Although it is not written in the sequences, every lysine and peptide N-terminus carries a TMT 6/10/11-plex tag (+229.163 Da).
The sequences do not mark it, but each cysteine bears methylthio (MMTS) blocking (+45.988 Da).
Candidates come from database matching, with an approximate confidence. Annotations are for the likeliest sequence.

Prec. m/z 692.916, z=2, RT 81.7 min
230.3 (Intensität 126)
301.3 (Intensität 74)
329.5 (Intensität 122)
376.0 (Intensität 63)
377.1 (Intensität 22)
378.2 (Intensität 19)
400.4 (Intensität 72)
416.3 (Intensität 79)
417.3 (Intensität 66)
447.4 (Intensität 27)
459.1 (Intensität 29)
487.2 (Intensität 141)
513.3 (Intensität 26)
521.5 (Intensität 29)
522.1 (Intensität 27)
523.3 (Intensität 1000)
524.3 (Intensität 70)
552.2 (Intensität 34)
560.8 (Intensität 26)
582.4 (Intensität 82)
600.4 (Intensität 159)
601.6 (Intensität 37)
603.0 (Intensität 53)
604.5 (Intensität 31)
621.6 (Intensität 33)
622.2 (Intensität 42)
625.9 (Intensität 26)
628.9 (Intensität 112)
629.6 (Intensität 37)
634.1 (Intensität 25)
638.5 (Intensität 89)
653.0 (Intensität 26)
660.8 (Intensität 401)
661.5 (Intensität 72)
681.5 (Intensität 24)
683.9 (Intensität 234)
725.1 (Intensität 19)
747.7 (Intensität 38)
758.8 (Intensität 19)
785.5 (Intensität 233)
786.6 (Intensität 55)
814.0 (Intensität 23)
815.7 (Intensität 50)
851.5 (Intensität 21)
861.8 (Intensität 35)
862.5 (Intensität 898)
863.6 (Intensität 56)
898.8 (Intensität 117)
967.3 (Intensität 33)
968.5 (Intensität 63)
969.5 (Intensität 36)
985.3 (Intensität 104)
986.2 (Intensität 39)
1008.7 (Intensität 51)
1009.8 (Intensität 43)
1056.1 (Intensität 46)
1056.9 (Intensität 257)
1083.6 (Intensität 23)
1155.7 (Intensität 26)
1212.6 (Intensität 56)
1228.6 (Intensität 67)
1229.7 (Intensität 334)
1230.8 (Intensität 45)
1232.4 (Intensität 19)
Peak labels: {"y2 +FK": 523.3, "y3 +D": 638.5, "y4 +F": 785.5, "y5 +I": 898.8, "y6 +S": 985.3, "y7 +A": 1056.9, "b1 +V": 329.5, "b2 +A": 400.4, "b3 +S": 487.2, "b4 +I": 600.4, "b5 +F": 747.7, "b6 +D": 862.5, "b4-18": 582.4, "a1": 301.3, "parent-18^2": 683.9, "y2 iso1": 524.3, "y4 iso1": 786.6, "b6 iso1": 863.6, "y6 iso1": 986.2}
Proposed sequence: VASIFDFK 99%
PTMs: only the fixed ones; Elemental formula: C61[13C]8H107N11[15N]2O16; Monoisotopic mass: 1383.8168 Da; Intensity explained: 61%; Bonds covered: 6 of 7; From protein: Ectonucleoside triphosphate diphosphohydrolase 3 (ENTPD3, O75355); Protein's organism: Homo sapiens; Observed mass: 1383.817 Da; Order taken from the database: F7-K8

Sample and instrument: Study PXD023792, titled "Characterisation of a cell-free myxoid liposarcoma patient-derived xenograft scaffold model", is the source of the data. This one is from Homo sapiens. The study builds a cell-free 3D model of myxoid liposarcoma by decellularising patient-derived xenograft tumours grown in nude mice. Mass spectrometry characterised the protein composition of the scaffolds (four replicates), which were then repopulated with sarcoma cells with or without FUS::DDIT3 expression and studied by RNA sequencing. Sample details: material: decellularised tumour scaffold; clinical group: myxoid liposarcoma. Peptides were generated by digestion with trypsin. Acquired on Orbitrap Fusion with CID. Fragment tolerance: 0.5 m/z.